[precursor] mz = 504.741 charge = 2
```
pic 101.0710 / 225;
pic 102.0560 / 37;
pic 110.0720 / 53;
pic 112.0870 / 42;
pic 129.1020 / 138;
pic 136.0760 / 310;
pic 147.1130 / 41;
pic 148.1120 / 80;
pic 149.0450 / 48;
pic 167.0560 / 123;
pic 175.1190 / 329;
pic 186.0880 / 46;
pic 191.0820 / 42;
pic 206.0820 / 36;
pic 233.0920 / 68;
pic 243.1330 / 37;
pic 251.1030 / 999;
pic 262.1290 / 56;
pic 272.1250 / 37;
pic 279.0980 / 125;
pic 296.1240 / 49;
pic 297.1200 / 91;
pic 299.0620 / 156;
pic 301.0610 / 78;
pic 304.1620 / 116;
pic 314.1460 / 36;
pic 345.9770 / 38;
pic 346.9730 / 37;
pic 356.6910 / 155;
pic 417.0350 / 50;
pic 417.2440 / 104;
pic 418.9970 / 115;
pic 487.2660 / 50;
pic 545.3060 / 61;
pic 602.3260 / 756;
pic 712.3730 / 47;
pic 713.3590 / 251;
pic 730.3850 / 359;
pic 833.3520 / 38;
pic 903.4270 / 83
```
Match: DYQGQLER
Estimated confidence: very strong
Molecular formula: C42H65N13O16; Backbone bonds with an ion: 6 of 7; Protein: Multifunctional 2-oxoglutarate metabolism enzyme (kgd, P9WIS5); Residues: 799-806; Protein's organism: Mycobacterium tuberculosis; Measured neutral mass: 1007.467 Da; Residues the ladder does not order: D1-Y2
Peak annotations:
101.0710,imm. Q
102.0560,imm. E
112.0870,imm. R-NH3
136.0760,imm. Y
175.1190,y(1)
186.0880,int QG
243.1330,int LE
251.1030,a(2)
279.0980,b(2)
304.1620,y(2)
314.1460,int QGQ
356.6910,y(6)-H2O 2+
417.2440,y(3)
545.3060,y(4)
602.3260,y(5)
712.3730,y(6)-H2O
713.3590,y(6)-NH3
730.3850,y(6)

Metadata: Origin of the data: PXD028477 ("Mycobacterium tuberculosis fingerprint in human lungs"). The study covers Homo sapiens and Mycobacterium tuberculosis H37Rv. Sample conditions: material: exhaled breath condensate; extract: total protein, trypsin digest. Protease used: trypsin. For these measurements the instrument was Q Exactive HF-X.